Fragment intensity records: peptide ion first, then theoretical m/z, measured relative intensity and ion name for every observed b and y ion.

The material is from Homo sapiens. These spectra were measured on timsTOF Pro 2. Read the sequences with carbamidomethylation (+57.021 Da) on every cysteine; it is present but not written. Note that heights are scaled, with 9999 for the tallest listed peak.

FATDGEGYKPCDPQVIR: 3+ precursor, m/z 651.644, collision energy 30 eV
peak 219.1128 1860 = b2; peak 306.6950 332 = y5++; peak 320.1605 1694 = b3; peak 364.2085 366 = y6++; peak 387.2714 2026 = y3; peak 435.1874 1096 = b4; peak 492.2089 1827 = b5; peak 492.7502 5082 = y8++
peak 556.7977 3122 = y9++; peak 612.3828 9999 = y5; peak 613.7610 2624 = b11++; peak 621.2515 764 = b6; peak 638.3293 1428 = y10++; peak 666.8401 4087 = y11++; peak 671.2744 3755 = b12++; peak 727.4097 2392 = y6
peak 731.3614 3589 = y12++; peak 759.8721 3022 = y13++; peak 783.8301 332 = b14++; peak 817.3856 2624 = y14++; peak 841.3363 2524 = b8; peak 867.9094 6244 = y15++; peak 887.4404 1462 = y7; peak 903.4280 2259 = y16++
peak 969.4312 1395 = b9; peak 984.4931 3952 = y8; peak 1112.5881 1229 = y9; peak 1332.6729 864 = y11

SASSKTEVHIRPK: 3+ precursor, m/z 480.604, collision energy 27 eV
peak 246.1084 1521 = b3; peak 325.7085 6616 = y5++; peak 346.1665 1597 = b7++; peak 375.2427 1255 = y6++; peak 400.2667 4145 = y3; peak 439.7640 989 = y7++; peak 490.2878 4448 = y8++; peak 513.3508 7450 = y4
peak 520.7722 4714 = b10++; peak 554.3353 3081 = y9++; peak 562.2831 2015 = b6; peak 597.8513 4182 = y10++; peak 641.3673 9999 = y11++; peak 650.4097 8290 = y5; peak 676.8859 1863 = y12++; peak 691.3257 1255 = b7
peak 749.4781 3269 = y6; peak 790.3941 798 = b8; peak 878.5207 4563 = y7; peak 979.5684 3840 = y8; peak 1107.6633 418 = y9

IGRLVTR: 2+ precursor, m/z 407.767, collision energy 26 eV
peak 276.1666 4453 = y2; peak 327.2139 876 = b3; peak 375.2350 3723 = y3; peak 440.2980 2553 = b4; peak 488.3191 9999 = y4; peak 539.3664 4233 = b5; peak 640.4141 4306 = b6; peak 644.4202 3576 = y5

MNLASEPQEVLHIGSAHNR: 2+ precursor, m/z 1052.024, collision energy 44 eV
peak 359.1747 1538 = b3; peak 430.2119 6616 = b4; peak 641.3114 9999 = y6; peak 646.2865 3999 = b6; peak 754.3954 3383 = y7; peak 891.4543 1538 = y8; peak 1004.5385 3845 = y9; peak 1457.7607 6308 = y13
peak 1673.8354 5229 = y15

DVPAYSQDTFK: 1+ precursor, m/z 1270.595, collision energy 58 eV
peak 383.1925 4152 = b4; peak 395.2289 7382 = y3; peak 510.2558 4152 = y4; peak 546.2559 5693 = b5; peak 633.2878 5693 = b6; peak 725.3464 7690 = y6; peak 888.4098 1846 = y7; peak 977.4211 6000 = b9
peak 1056.4996 5537 = y9; peak 1124.4895 1538 = b10; peak 1155.5681 9999 = y10

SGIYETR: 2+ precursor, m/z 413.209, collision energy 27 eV
peak 276.1666 1262 = y2; peak 405.2092 2944 = y3; peak 550.2507 1262 = b5; peak 568.2726 9999 = y4; peak 681.3566 1915 = y5; peak 738.3781 3318 = y6